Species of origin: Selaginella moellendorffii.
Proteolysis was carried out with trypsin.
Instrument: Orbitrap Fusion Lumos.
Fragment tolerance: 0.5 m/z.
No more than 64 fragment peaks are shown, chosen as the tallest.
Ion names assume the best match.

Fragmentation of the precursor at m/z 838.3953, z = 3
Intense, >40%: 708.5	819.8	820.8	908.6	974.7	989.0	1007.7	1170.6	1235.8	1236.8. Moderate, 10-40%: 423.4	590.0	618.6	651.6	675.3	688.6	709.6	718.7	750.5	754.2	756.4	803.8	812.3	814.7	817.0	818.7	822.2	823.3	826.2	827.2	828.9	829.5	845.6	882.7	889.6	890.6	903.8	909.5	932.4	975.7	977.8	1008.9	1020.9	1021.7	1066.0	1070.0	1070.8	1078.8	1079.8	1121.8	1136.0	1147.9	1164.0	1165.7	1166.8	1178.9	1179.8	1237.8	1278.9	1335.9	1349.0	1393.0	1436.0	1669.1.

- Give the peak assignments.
  651.6  y5
708.5  y6 +G
845.6  y7 +H
423.4  y7^2
974.7  y8 +E
1121.8  y9 +F
1178.9  y10 +G
590.0  y10^2
1235.8  y11 +G
618.6  y11^2
1349.0  y12 +L
675.3  y12^2
1436.0  y13 +S
718.7  y13^2
754.2  y14^2 +A
803.8  y15^2 +V
882.7  y17^2 +SA
1020.9  y19^2 +FE
750.5  b6
908.6  b8 +SA
1007.7  b9 +V
1165.7  b11 +AS
1278.9  b12 +L
1335.9  b13 +G
1669.1  b16 +GFE
903.8  b17^2 +H
932.4  b18^2 +G
826.2  b16-18^2
709.6  y6 M+1
909.5  b8 M+1
975.7  y8 M+1
1166.8  b11 M+1
1179.8  y10 M+1
1236.8  y11 M+1

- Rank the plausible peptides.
  SRDDFESAVASLGGFEHGLYAER
P(correct): 99%
Lower-ranked matches: none in contention

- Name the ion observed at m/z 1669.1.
  m/z 1669.1 is assigned as b16, that is, the first 16 residues (SRDDFESAVASLGGFE), charge 1+.